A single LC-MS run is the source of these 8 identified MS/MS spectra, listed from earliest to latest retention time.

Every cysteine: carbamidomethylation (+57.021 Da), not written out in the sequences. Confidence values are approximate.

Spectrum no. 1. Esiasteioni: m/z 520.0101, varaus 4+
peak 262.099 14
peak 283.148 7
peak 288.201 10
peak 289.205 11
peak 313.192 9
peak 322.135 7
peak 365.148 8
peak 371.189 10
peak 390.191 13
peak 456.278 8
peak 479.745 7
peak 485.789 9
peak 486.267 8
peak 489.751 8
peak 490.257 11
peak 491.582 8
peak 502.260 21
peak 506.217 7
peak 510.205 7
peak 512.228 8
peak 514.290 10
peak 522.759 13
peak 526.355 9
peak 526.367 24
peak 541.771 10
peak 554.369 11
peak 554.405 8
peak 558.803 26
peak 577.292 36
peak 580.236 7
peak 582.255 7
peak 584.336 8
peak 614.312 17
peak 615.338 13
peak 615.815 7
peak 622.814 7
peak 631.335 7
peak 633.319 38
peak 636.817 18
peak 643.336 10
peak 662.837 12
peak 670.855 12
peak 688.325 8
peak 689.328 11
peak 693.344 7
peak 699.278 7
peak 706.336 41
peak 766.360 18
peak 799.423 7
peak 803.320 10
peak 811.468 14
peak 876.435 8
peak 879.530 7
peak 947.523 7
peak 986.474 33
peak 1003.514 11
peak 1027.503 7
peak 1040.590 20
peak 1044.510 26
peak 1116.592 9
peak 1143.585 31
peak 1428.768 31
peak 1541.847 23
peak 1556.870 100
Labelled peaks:
288.201,y2
490.257,y4
577.292,y5
706.336,y6
1044.510,b9
522.759,b9++
1143.585,b10
636.817,b11++
688.325,y6-H2O
1027.503,b9-NH3
Putative IDs:
1) LKQSYHEASVEVESSDIR (90%)
Looks chimeric with: KAQILQEIKDNEK/3 at m/z 519.63, with b5 554.369, y5 633.319, b7 811.468, y9 1116.592, y12 1428.768

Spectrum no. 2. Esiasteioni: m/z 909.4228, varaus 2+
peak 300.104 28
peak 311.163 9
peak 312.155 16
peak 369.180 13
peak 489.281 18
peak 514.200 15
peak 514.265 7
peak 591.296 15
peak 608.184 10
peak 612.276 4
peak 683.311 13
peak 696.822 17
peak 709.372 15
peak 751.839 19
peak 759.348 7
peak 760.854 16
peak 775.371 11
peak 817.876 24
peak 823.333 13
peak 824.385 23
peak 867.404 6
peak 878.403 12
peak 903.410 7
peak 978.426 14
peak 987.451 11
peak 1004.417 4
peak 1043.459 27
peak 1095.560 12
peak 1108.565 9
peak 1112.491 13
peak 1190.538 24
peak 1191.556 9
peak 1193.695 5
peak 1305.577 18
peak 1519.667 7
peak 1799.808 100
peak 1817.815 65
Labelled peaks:
1043.459,y10
1190.538,y11
1519.667,y14
514.265,b5
775.371,b7
751.839,y14-NH3++
369.180,b4-NH3
978.426,b9-NH3
Putative IDs:
1) GQLSQNFGYDGYNAGVK (90%)

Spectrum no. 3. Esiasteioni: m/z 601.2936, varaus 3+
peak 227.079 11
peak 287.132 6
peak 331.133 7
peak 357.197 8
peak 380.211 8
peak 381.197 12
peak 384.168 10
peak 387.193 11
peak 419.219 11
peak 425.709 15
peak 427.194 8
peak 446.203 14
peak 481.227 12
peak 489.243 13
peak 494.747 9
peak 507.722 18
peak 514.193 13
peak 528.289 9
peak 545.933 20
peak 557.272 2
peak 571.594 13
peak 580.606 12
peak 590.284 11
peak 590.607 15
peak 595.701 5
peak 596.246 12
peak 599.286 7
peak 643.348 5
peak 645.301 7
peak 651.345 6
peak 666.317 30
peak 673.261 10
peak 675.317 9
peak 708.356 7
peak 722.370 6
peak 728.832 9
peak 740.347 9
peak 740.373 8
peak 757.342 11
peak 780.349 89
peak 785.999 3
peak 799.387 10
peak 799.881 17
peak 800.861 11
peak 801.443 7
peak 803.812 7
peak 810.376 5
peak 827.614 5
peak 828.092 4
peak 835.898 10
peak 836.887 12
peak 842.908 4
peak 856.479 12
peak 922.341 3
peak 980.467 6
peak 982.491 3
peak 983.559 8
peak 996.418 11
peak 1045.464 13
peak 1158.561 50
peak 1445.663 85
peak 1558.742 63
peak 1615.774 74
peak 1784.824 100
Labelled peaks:
780.349,y6
1045.464,y8
1158.561,y9
1445.663,y12
1558.742,y13
1615.774,y14
357.197,b3
387.193,y3-H2O
446.203,y7-NH3++
799.387,y14-H2O++
799.881,y14-NH3++
Putative IDs:
1) WGLSAELHQPDYETR (90%)

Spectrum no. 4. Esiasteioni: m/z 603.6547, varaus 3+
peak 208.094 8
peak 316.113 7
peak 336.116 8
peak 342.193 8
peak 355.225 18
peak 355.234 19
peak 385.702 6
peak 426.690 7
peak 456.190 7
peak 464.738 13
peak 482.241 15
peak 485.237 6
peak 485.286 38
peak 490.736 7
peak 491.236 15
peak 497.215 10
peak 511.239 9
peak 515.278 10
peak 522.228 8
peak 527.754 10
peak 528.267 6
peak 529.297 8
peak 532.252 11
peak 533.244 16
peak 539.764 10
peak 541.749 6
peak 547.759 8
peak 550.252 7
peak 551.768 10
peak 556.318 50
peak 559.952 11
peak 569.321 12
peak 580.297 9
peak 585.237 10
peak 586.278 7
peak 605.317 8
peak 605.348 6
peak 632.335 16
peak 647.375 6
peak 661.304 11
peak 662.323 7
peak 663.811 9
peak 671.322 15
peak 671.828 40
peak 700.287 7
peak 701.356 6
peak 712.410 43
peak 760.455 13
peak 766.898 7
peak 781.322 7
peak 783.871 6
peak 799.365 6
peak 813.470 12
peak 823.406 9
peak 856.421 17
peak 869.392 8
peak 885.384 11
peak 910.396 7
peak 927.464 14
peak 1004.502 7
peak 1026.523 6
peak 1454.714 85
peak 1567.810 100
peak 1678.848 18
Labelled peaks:
632.335,y5
856.421,y7
927.464,y8
1026.523,y9
671.322,y12++
1454.714,y13
1567.810,y14
355.234,b3
662.323,y12-H2O++
1678.848,y15-NH3
316.113,GEE internal
Putative IDs:
1) IQLLGEEVASHNEITR (90%)

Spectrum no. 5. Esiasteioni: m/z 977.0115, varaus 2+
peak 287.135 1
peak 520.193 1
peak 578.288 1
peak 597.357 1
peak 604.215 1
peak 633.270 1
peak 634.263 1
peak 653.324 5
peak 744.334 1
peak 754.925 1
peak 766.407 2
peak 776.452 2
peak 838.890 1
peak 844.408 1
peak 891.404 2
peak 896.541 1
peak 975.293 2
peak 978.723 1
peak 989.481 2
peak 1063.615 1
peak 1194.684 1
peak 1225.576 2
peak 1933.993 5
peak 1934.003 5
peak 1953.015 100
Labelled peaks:
653.324,y6
766.407,y7
1063.615,y10
520.193,b5
633.270,b6
989.481,b9
578.288,y5-H2O
744.334,b7-NH3
1953.015,prec
Putative IDs:
1) STSEDLKEVVVIGYGTQK (90%)

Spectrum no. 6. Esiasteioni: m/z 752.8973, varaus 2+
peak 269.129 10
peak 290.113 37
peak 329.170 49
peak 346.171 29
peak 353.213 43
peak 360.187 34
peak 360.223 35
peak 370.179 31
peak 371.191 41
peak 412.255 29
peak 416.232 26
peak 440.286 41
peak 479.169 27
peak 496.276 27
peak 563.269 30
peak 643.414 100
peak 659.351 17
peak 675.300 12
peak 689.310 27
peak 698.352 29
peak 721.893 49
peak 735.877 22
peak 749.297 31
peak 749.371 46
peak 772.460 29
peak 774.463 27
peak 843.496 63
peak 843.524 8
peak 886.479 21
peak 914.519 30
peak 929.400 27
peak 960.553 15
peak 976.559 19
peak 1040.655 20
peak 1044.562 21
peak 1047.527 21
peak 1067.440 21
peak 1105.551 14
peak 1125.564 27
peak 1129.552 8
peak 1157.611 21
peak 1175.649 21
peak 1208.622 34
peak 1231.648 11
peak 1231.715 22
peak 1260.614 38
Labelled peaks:
360.223,y3
643.414,y6
772.460,y7
843.496,y8
914.519,y9
1231.648,y12
1157.611,y11-NH3
371.191,AELG internal
Putative IDs:
1) LCGIM[+15.9949]AAELGLNVK (90%)

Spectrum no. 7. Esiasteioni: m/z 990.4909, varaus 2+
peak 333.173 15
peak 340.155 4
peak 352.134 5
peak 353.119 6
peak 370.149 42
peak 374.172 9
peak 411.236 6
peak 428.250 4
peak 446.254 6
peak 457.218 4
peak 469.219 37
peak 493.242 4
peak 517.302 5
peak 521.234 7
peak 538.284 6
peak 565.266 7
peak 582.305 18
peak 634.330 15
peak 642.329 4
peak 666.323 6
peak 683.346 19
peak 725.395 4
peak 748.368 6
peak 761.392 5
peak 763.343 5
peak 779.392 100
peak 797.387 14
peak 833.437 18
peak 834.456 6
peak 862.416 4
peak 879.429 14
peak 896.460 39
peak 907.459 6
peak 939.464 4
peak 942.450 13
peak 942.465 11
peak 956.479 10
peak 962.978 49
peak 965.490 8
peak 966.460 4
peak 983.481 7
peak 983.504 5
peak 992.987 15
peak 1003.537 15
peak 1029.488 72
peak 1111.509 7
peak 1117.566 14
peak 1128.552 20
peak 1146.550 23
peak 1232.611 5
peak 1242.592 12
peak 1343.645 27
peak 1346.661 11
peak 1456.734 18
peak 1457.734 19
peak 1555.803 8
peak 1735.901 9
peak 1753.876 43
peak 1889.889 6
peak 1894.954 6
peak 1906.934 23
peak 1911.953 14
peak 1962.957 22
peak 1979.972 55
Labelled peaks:
333.173,y3
446.254,y4
517.302,y5
833.437,y8
1003.537,y10
1117.566,y11
1232.611,y12
1346.661,y13
374.172,b3
521.234,b4
634.330,b5
748.368,b6
428.250,y4-H2O
1979.972,prec
Putative IDs:
1) MIEFLNDNGISQTAIADK (90%)

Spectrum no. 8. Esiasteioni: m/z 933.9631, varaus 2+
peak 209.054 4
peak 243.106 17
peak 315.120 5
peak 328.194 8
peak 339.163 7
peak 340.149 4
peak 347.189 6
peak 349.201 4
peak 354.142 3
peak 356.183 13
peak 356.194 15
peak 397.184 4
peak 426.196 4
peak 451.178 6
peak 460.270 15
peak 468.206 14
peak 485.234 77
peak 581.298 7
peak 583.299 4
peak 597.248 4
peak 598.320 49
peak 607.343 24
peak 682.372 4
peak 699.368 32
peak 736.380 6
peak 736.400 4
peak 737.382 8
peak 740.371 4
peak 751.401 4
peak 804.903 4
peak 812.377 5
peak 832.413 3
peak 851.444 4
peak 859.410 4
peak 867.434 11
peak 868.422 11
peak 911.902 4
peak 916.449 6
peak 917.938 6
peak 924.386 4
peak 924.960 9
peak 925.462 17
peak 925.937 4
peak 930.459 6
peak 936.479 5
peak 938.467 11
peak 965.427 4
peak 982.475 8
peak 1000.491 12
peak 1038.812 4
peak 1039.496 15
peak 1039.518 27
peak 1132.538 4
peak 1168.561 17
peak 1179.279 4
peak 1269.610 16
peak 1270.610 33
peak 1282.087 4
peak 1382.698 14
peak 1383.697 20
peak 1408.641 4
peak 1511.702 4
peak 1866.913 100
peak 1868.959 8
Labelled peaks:
347.189,y3
460.270,y4
607.343,y5
736.380,y6
867.434,y7
938.467,y8
1039.518,y9
1168.561,y10
1269.610,y11
1382.698,y12
1511.702,y13
243.106,b2
356.194,b3
485.234,b4
598.320,b5
699.368,b6
1000.491,b9
868.422,y15-NH3++
339.163,b3-NH3
468.206,b4-NH3
581.298,b5-NH3
982.475,b9-H2O
328.194,a3
924.960,prec-H2O++
925.462,prec-NH3++
1866.913,prec
1383.697,y12 iso1
Putative IDs:
1) NQLEITETAMEFLAEK (99%)

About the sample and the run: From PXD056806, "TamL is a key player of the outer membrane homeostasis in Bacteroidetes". Taxonomy: Flavobacterium johnsoniae. The sample: medium: CYE medium. enzyme=trypsin. Measured on timsTOF Pro.